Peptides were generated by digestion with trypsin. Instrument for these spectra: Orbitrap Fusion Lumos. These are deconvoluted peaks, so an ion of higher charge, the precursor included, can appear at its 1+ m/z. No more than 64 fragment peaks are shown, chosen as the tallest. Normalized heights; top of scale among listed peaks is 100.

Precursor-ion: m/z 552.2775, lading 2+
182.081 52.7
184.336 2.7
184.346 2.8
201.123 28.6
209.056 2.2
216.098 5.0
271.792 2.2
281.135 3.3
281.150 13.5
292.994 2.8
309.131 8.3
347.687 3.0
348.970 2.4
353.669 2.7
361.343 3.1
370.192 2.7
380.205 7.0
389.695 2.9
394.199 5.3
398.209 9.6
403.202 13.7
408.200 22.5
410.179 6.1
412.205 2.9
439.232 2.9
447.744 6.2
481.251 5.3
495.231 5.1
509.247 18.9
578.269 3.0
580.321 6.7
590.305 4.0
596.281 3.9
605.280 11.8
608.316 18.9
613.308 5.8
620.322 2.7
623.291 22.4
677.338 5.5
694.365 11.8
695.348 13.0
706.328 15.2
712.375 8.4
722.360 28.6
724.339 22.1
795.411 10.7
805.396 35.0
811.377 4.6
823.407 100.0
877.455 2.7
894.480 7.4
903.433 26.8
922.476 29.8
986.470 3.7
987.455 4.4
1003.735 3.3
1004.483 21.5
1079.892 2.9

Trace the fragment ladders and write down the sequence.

Precursor: m/z 552.2775; charge: 2+; neutral mass: 1102.540 Da.

y-ion series, C-terminus onward, starting at 19.018 (water plus a proton):
y1 182.081: +163.063 = Y
y2 281.150: +99.069 = V
y(n) 903.433: +622.283 = an unread stretch
y(n) 1004.483: +101.050 = T
End of the y ladder to MH+: 99.06 = V

Here is the b series, read from the N-terminus and starting from a proton (1.007):
b2 201.123: +200.116 = a gap that fits L/I + S, or T + V (order open)
b(n) 509.247: +308.124 = an unread stretch
b(n) 608.316: +99.069 = V
b(n) 695.348: +87.032 = S
b(n) 823.407: +128.059 = Q
b(n) 922.476: +99.069 = V
Between the last b ion and the whole peptide (MH+ - H2O): 163.06 = Y

Sequence with mass gaps: VT[308.124 Da]VSQVY.

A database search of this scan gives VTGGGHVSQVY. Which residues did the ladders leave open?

308.124: GGGH, 308.123 by calculation
Whole peptide: calculated 1102.541 Da, measured 1102.540.

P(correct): 99%
Fragment matches: 182.081 = y1, 281.150 = y2, 903.433 = y9, 1004.483 = y10, 201.123 = b2, 509.247 = b6, 608.316 = b7, 695.348 = b8, 823.407 = b9, 412.205 = b9++, 922.476 = b10, 986.470 = y10-H2O, 987.455 = y10-NH3, 590.305 = b7-H2O, 677.338 = b8-H2O, 805.396 = b9-H2O, 403.202 = b9-H2O++, 481.251 = a6, 580.321 = a7, 795.411 = a9, 894.480 = a10, 216.098 = SQ internal, 309.131 = GGGH internal